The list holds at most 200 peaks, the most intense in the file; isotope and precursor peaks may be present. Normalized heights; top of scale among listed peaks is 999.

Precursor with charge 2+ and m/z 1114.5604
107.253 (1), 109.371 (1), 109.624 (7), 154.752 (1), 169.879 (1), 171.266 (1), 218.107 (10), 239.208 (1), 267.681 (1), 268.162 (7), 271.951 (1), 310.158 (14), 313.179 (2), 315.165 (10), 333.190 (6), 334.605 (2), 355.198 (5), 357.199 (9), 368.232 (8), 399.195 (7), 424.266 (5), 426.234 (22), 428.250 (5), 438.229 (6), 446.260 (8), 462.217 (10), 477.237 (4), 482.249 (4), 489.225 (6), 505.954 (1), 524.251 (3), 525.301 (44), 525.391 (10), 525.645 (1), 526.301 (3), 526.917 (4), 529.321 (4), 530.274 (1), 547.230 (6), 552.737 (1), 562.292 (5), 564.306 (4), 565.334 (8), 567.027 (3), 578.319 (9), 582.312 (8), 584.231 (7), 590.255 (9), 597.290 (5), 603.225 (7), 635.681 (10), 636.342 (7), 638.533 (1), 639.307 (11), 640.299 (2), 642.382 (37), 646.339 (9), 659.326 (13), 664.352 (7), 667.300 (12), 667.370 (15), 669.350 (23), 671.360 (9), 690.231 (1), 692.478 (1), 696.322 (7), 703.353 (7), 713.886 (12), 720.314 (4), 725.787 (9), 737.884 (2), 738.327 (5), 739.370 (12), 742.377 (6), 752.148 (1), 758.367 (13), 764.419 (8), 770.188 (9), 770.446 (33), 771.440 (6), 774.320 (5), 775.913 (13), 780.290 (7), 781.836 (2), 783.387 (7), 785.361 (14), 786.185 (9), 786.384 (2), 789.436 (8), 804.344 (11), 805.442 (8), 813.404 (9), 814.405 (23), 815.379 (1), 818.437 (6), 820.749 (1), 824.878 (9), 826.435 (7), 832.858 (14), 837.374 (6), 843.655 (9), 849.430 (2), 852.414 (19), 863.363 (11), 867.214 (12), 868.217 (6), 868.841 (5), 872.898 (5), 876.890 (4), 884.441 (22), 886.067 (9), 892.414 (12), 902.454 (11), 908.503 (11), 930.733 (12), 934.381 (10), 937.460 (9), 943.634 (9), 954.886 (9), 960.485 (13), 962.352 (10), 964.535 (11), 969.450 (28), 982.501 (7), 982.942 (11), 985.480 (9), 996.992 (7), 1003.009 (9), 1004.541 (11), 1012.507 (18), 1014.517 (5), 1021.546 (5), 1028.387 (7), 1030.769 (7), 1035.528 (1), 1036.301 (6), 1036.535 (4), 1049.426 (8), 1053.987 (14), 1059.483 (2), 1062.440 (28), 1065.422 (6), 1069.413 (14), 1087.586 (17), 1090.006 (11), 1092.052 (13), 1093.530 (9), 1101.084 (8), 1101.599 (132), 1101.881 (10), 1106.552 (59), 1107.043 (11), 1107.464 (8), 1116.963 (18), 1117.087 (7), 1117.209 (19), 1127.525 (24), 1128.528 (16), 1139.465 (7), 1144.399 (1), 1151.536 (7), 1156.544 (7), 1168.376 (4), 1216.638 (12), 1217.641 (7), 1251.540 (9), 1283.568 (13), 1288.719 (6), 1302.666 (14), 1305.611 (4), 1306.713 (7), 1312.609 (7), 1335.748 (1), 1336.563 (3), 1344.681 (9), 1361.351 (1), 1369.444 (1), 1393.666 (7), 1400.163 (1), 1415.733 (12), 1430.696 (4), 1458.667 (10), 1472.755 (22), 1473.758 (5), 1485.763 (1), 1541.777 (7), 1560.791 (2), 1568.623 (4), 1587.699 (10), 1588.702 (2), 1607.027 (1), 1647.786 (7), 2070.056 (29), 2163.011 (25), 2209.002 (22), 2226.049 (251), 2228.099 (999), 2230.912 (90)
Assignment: ASPVAVGSSGAGADPSFQPVLSAR - 0.99
Mods: none
Molecular formula: C96H154N28O33
Monoisotopic mass: 2227.1233 Da
Explained intensity: 18%
Backbone bonds with an ion: 15 of 23
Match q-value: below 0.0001
Neutral mass: 2227.106 Da
Stretches of unproven order: A1-S2, P3-V4, G12-A13, S16-F17, P19-L21, S22-R24
Ion assignments:
  333.190 y3
  355.198 b4
  426.234 b5
  525.301 b6
  526.301 b6 iso1
  564.306 b7-18
  582.312 b7
  642.382 y6
  669.350 b8
  770.446 y7
  813.404 b10
  815.379 y17-17(2+)
  852.414 y18(2+)
  884.441 b11
  937.460 y20(2+)
  1004.541 y9
  1012.507 b13
  1035.528 y22(2+)
  1101.599 y10
  1127.525 b14
  1128.528 b14 iso1
  1216.638 y11
  1217.641 y11 iso1
  1344.681 y13
  1415.733 y14
  1458.667 b17
  1472.755 y15
  1473.758 y15 iso1
  1541.777 y16-18
  2070.056 y22

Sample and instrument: The sample was sourced from Homo sapiens. Recorded for this sample: material: esophageal biopsy. Protein digestion was performed with trypsin. Instrument: timsTOF Pro 2.